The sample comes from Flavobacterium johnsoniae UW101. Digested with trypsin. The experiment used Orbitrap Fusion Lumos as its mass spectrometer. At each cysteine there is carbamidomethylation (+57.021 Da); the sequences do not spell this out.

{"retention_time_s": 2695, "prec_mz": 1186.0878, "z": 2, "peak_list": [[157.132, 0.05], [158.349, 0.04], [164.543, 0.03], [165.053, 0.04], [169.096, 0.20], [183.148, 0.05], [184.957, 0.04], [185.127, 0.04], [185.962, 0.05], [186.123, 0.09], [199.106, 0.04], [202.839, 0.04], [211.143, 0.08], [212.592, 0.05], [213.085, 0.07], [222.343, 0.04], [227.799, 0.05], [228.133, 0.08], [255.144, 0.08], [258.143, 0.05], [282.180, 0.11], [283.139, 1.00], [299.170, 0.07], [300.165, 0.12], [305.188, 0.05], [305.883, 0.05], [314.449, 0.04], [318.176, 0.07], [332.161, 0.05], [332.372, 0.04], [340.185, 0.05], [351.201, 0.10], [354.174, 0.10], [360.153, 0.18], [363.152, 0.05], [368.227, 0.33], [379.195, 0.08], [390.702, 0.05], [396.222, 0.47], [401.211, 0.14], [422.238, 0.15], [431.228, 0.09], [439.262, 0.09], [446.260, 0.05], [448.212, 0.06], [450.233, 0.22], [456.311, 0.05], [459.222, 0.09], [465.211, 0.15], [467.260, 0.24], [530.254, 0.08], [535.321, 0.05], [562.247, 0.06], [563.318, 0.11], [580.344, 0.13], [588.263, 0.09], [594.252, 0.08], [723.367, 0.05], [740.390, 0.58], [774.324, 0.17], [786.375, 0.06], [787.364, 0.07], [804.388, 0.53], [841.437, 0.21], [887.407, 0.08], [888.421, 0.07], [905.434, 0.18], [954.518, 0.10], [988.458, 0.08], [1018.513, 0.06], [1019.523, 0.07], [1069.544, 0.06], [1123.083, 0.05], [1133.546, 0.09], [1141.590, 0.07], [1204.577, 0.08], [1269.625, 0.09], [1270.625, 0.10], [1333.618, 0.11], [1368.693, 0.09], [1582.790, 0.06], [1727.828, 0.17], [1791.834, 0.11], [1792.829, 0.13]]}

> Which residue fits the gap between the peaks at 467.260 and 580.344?
The peaks are 113.084 apart, matching leucine or isoleucine (L/I) with residue mass 113.084.

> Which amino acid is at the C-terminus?
Lysine [K].

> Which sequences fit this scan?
{"ALPANLPDFVEADITPLEM(+15.99)GNK": "very high"}

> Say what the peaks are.
157.132 is a2, 185.127 is b2, 282.180 is b3, 283.139 is internal PAN, 299.170 is internal ANL, 300.165 is y3-H2O, 318.176 is y3, 340.185 is internal PLE, 360.153 is internal PDF, 396.222 is internal LPAN, 401.211 is y4-CH4SO, 439.262 is a5, 450.233 is b5-NH3, 459.222 is internal PDFV, 465.211 is y4, 467.260 is b5, 530.254 is y5-CH4SO, 563.318 is b6-NH3, 580.344 is b6, 588.263 is internal PDFVE, 594.252 is y5, 740.390 is y7-CH4SO, 786.375 is y7-H2O, 787.364 is y7-NH3, 804.388 is y7, 841.437 is y8-CH4SO, 887.407 is y16-H2O++, 905.434 is y8, 954.518 is y9-CH4SO, 1018.513 is y9, 1019.523 is y9 M+1, 1069.544 is y10-CH4SO, 1133.546 is y10, 1204.577 is y11, 1269.625 is y12-CH4SO, 1270.625 is y12-CH4SO M+1, 1333.618 is y12, 1368.693 is y13-CH4SO, 1727.828 is y16-CH4SO, 1791.834 is y16, 1792.829 is y16 M+1

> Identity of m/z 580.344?
m/z 580.344 is b6: the first 6 residues (ALPANL), charge 1+.

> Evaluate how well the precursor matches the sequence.
The m/z calculates to 1186.0961, so the error is -7.0 ppm.

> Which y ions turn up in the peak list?
y3, y4, y5, y7, y8, y9, y10, y11, y12 and y16.